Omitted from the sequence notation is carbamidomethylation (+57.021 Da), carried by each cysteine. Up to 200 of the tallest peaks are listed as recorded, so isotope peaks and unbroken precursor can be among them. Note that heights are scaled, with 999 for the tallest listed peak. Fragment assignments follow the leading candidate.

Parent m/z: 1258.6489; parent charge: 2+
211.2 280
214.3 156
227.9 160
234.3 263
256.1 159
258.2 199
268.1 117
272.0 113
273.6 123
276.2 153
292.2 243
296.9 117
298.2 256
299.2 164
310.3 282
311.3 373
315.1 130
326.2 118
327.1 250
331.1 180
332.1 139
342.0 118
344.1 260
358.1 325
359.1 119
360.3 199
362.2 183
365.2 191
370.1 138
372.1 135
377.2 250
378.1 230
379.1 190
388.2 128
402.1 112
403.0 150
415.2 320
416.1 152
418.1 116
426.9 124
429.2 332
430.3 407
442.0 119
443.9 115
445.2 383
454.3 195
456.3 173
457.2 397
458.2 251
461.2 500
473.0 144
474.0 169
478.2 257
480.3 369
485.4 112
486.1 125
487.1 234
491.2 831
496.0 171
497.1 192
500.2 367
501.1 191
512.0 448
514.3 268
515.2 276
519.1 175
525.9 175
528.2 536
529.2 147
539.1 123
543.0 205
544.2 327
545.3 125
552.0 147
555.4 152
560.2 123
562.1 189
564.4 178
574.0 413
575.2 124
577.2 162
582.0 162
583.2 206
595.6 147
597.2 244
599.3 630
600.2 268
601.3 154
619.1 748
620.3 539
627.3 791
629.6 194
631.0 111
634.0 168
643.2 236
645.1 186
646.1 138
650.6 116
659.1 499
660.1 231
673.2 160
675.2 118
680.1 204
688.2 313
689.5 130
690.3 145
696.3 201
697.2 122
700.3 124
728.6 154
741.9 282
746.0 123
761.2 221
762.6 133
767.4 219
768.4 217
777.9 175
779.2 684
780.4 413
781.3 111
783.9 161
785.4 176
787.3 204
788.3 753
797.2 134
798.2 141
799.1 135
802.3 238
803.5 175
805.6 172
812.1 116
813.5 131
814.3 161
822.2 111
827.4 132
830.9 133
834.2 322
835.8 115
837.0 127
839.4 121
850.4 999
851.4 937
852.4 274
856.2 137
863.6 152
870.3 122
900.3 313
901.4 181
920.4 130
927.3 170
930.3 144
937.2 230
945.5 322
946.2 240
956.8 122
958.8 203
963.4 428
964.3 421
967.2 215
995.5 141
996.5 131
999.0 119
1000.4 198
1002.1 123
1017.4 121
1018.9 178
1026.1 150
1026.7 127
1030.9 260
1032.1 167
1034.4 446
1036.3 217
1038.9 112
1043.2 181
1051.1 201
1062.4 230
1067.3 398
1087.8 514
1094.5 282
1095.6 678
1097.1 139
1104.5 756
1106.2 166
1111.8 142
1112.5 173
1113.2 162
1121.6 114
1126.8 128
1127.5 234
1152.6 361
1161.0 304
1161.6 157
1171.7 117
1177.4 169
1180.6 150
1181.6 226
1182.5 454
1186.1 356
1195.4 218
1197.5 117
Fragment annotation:
377.2: y3
491.2: y4
562.1: y5
619.1: y6
779.2: y7
850.4: y8
963.4: y9
1034.4: y10
945.5: y17++
457.2: b4
627.3: b6
787.3: b7
900.3: b8
1094.5: b10
599.3: a6
901.4: b8 isotope
First choice: VPLFGICLGHQLFALACGANTEK
Reliability: secure
Molecular formula: C113H178N30O31S2
Monoisotopic mass: 2515.2716 Da
Share of listed intensity explained: 16%
Backbone bonds with an ion: 13 of 22
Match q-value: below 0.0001
Protein: Carbamoyl phosphate synthase pyrimidine-specific small chain (pyrAA, P25993)
Stretches of unproven order: V1-F4, G5-I6, G9-H10, Q11-F13, T21-K23

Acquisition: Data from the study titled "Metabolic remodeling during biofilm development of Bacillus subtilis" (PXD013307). Species of origin: Bacillus subtilis subsp. subtilis NCIB 3610 = ATCC 6051 = DSM 10. Sample conditions: strain: NCIB 3610; material: pellicle biofilm cells; time: 32 h. Peptides were produced with trypsin as the protease. Fragmentation | HCD. Fragment m/z values are accurate only to about 0.5.